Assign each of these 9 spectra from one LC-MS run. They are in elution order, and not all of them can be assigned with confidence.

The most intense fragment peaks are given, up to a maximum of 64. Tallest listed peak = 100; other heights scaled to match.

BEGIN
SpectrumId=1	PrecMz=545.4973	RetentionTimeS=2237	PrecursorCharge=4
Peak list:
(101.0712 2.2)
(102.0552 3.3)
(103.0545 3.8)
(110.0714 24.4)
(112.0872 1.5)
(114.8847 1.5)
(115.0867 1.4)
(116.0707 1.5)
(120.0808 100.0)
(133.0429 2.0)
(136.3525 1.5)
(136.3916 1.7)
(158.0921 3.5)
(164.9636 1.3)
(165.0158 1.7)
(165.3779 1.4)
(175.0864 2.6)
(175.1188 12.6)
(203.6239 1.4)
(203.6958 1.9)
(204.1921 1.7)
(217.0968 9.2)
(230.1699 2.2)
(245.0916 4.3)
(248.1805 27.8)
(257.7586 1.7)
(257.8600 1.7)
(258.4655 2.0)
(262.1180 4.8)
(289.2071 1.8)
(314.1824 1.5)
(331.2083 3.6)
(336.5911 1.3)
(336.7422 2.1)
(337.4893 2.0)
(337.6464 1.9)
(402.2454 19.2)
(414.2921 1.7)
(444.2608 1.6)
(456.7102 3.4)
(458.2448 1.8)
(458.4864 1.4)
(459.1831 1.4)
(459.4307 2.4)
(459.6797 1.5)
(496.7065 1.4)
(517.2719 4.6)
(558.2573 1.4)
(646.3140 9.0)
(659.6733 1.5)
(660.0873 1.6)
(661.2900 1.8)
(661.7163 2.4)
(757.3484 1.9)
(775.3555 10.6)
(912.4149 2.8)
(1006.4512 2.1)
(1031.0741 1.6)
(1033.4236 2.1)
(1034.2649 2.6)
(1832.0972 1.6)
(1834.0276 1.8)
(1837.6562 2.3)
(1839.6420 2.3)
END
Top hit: [+229.1629]-FNTESQGC[+57.0215]NHEEDAGVR, probability 90%
What each peak is: 101.0712 (Imm-Q) | 102.0552 (Imm-E) | 110.0714 (Imm-H) | 112.0872 (Imm-R-NH3) | 120.0808 (Imm-F) | 133.0429 (Imm-C(cam)) | 158.0921 (y1-NH3) | 175.1188 (y1) | 230.1699 (cleaved tag) | 314.1824 (y3-NH3) | 331.2083 (y3) | 402.2454 (y4) | 456.7102 (y8++) | 517.2719 (y5) | 646.3140 (y6) | 757.3484 (y7-H2O) | 775.3555 (y7) | 912.4149 (y8)

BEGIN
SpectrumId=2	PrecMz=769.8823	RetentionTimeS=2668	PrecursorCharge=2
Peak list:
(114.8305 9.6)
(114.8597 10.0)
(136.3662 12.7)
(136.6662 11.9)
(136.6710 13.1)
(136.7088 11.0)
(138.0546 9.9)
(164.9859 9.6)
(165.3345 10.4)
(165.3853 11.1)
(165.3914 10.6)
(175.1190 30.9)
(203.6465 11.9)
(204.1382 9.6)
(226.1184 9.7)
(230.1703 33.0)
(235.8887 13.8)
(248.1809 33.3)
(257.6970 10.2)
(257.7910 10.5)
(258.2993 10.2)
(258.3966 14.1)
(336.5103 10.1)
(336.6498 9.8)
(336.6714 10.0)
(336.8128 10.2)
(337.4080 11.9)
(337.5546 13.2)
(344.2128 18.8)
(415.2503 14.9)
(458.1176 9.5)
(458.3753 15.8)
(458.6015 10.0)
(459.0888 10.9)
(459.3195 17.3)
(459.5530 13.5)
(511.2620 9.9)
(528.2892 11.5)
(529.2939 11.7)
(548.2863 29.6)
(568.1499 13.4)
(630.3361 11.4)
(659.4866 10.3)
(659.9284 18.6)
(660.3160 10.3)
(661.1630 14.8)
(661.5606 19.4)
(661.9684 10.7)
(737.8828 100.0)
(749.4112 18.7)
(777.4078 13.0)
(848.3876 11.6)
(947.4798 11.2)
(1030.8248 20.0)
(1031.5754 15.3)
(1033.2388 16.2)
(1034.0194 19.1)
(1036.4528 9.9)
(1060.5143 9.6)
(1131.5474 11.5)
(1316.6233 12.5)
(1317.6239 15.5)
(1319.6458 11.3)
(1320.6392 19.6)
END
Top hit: [+229.1629]-NANTFM[+15.9949]SPQQR, probability 90%
What each peak is: 175.1190 (y1) | 230.1703 (cleaved tag) | 344.2128 (b1) | 415.2503 (b2) | 511.2620 (y4-NH3) | 528.2892 (y4) | 529.2939 (b3) | 630.3361 (b4) | 737.8828 (p-CH4SO++) | 749.4112 (a5) | 777.4078 (b5) | 947.4798 (b7-CH4SO) | 1060.5143 (y9-CH4SO) | 1131.5474 (y10-CH4SO)

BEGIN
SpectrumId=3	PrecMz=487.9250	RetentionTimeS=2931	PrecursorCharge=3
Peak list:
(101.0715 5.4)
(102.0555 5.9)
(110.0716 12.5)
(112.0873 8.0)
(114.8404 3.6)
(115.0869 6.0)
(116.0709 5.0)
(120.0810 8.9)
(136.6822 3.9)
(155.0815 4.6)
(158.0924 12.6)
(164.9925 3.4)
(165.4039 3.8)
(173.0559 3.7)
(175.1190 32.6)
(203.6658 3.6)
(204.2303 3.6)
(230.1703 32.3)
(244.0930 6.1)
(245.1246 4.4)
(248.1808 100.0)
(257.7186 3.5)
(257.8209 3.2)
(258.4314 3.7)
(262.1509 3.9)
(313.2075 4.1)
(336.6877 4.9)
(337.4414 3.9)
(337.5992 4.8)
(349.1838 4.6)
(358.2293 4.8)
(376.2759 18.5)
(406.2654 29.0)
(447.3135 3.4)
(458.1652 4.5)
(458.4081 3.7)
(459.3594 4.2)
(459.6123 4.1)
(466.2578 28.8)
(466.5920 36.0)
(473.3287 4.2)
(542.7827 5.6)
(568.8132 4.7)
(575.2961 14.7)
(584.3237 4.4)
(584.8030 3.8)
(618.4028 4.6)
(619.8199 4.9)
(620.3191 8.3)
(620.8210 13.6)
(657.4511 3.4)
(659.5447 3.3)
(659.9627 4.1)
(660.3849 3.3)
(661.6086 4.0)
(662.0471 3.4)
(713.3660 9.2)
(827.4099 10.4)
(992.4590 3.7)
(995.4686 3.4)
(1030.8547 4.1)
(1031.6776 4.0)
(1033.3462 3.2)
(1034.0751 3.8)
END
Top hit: unidentified

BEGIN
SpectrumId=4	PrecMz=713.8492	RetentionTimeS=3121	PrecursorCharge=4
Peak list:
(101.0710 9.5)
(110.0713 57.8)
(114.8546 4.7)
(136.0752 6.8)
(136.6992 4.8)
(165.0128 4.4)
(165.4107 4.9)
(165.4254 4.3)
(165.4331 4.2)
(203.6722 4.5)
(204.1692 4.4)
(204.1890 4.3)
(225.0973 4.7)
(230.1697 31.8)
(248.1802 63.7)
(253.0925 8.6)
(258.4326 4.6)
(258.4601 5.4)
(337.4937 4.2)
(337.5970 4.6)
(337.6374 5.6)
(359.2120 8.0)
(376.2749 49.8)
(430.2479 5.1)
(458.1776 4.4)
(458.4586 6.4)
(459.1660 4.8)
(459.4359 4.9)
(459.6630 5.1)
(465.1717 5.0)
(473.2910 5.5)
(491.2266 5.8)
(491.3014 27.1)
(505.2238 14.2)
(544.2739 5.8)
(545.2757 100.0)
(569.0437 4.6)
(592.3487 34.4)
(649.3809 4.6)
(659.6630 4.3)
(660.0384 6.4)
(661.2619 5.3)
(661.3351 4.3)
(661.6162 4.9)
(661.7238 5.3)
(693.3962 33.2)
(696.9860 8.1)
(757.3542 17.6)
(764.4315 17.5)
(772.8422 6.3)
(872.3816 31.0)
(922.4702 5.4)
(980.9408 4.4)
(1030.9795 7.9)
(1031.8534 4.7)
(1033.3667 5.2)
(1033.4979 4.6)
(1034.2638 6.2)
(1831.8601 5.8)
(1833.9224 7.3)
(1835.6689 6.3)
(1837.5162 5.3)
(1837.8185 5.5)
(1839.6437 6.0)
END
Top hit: none found

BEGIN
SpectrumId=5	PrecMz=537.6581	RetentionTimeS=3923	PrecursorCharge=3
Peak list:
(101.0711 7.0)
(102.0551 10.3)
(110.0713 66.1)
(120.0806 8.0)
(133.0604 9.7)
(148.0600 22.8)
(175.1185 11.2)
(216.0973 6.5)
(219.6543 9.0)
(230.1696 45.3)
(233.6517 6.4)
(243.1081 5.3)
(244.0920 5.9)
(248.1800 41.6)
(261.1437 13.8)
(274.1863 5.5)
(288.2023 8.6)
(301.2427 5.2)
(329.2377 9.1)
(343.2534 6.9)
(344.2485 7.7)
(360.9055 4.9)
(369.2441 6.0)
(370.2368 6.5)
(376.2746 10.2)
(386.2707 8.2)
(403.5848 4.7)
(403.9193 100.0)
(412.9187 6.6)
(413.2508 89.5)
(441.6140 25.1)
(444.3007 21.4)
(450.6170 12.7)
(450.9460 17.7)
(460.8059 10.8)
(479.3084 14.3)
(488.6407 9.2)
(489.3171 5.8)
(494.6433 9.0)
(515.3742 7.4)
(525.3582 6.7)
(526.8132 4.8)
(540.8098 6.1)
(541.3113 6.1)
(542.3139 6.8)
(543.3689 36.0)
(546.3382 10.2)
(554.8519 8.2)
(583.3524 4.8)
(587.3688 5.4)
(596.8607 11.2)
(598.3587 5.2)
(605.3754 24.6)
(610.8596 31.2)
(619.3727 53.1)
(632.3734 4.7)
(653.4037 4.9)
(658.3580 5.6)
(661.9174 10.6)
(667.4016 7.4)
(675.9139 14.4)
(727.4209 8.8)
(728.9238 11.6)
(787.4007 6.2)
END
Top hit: [+229.1629]-RPPK[+229.1629]GNEILE, probability 80%
What each peak is: 102.0551 (Imm-E) | 148.0600 (y1) | 230.1696 (cleaved tag) | 233.6517 (b2-NH3++) | 261.1437 (y2) | 386.2707 (b1) | 460.8059 (b4-NH3++) | 489.3171 (b5-NH3++) | 546.3382 (b6-NH3++) | 554.8519 (b6++) | 610.8596 (b7-NH3++) | 619.3727 (b7++) | 667.4016 (b8-NH3++) | 675.9139 (b8++)

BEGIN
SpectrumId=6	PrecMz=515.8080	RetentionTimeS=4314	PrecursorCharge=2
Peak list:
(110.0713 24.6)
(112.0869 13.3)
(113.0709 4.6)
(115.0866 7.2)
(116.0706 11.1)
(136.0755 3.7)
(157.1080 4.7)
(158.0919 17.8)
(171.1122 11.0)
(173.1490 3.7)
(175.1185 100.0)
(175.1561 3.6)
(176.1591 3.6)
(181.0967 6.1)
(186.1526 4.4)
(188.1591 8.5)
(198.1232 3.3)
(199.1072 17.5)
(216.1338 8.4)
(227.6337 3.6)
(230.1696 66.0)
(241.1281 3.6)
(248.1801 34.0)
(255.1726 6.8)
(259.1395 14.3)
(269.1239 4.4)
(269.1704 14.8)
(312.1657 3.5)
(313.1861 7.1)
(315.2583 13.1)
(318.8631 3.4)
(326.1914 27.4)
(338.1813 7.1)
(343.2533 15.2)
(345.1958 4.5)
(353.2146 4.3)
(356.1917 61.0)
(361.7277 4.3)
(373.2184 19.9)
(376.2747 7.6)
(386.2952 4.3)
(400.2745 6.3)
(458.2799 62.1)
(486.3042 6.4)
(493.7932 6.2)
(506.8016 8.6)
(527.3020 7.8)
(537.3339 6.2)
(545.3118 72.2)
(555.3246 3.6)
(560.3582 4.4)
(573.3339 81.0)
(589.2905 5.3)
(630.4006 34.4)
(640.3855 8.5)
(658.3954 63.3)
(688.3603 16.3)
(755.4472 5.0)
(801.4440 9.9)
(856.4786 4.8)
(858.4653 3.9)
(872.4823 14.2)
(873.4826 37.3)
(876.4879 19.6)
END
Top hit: [+229.1629]-LDSLPTR, probability 95%
What each peak is: 112.0869 (Imm-R-NH3) | 157.1080 (y1-H2O) | 158.0919 (y1-NH3) | 171.1122 (PT-CO internal) | 175.1185 (y1) | 181.0967 (PT-H2O internal) | 199.1072 (PT internal) | 230.1696 (cleaved tag) | 259.1395 (y2-NH3) | 315.2583 (a1) | 343.2533 (b1) | 356.1917 (y3-NH3) | 373.2184 (y3) | 458.2799 (b2) | 486.3042 (y4) | 506.8016 (p-H2O++) | 527.3020 (b3-H2O) | 545.3118 (b3) | 555.3246 (y5-H2O) | 573.3339 (y5) | 630.4006 (a4) | 640.3855 (b4-H2O) | 658.3954 (b4) | 688.3603 (y6) | 755.4472 (b5)

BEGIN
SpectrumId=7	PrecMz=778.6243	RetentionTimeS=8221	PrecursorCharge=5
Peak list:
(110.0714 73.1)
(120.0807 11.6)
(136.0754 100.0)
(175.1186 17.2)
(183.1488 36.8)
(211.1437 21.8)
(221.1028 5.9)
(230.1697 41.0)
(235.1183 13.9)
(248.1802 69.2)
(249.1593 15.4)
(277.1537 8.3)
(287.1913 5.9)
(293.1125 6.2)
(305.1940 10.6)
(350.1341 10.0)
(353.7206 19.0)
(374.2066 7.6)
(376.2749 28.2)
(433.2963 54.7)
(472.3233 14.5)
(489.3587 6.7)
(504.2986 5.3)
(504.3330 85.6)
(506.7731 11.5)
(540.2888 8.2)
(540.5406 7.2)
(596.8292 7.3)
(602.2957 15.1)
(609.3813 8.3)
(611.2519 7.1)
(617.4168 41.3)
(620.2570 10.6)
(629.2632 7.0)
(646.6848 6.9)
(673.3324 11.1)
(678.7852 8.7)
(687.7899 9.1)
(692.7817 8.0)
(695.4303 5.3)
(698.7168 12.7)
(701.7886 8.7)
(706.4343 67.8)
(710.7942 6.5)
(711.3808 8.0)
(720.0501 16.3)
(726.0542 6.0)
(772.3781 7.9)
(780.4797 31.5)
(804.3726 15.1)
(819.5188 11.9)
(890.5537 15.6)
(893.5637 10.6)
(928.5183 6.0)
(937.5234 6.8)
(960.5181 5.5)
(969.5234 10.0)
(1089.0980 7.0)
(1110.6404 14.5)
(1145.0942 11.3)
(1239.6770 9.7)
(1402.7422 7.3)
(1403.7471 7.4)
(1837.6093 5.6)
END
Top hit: unassigned

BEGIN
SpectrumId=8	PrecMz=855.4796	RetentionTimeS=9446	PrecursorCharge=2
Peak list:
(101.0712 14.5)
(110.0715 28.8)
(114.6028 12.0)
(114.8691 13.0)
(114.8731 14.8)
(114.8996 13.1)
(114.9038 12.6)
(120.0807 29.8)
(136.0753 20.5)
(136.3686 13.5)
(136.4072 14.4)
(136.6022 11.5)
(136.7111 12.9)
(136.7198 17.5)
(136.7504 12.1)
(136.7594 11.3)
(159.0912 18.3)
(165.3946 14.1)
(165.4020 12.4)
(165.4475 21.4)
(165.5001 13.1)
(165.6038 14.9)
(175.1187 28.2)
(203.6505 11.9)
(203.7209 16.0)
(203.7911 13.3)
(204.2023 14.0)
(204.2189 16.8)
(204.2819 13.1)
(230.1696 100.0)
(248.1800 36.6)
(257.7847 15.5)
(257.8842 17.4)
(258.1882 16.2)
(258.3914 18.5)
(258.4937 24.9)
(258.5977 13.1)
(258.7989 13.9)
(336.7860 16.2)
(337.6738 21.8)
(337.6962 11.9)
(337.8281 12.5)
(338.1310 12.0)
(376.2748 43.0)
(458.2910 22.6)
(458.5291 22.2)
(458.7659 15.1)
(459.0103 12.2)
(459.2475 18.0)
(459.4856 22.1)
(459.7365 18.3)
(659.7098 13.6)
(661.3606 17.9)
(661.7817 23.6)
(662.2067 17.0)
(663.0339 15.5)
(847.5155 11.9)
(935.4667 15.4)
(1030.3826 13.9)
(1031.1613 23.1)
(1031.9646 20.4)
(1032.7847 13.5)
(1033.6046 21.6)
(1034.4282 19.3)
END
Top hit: unknown

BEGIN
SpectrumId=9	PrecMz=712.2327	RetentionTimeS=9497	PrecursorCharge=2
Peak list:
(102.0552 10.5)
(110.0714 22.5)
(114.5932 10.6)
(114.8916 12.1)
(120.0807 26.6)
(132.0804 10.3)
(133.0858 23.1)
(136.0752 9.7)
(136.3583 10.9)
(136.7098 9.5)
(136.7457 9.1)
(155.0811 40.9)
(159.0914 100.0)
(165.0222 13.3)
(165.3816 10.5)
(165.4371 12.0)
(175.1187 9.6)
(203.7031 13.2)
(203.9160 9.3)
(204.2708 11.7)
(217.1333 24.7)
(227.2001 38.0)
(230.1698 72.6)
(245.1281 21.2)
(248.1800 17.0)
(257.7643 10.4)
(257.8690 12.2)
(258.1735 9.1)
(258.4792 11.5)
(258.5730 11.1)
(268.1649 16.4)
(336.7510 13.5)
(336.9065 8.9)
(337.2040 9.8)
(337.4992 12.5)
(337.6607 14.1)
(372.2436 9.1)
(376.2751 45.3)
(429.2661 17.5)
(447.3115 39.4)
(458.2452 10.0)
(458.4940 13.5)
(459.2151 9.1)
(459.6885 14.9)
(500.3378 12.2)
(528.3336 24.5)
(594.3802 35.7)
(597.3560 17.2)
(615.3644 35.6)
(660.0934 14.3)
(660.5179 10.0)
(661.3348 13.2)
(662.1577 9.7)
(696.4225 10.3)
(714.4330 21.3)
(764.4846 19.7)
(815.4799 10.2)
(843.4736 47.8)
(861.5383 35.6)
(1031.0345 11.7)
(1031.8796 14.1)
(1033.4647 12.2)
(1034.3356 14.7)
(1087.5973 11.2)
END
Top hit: none found

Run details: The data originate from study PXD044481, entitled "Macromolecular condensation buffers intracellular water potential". Sample: Mus musculus. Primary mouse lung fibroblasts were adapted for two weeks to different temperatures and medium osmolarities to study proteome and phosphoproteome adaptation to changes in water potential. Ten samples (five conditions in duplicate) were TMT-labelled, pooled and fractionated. Lysis in urea, Lys-C/trypsin digestion, TMT10plex labelling, pooled, basic pH reverse-phase fractionation into 18 fractions, nanoLC-MS/MS on Q Exactive Plus, data-dependent acquisition. Recorded for this sample: material: primary lung fibroblasts; tmt channels: control, hypoosmotic, hyperosmotic, low temperature, high temperature (duplicates) mixed in one run. The protein sample was treated with trypsin for digestion. The data were collected using HCD fragmentation.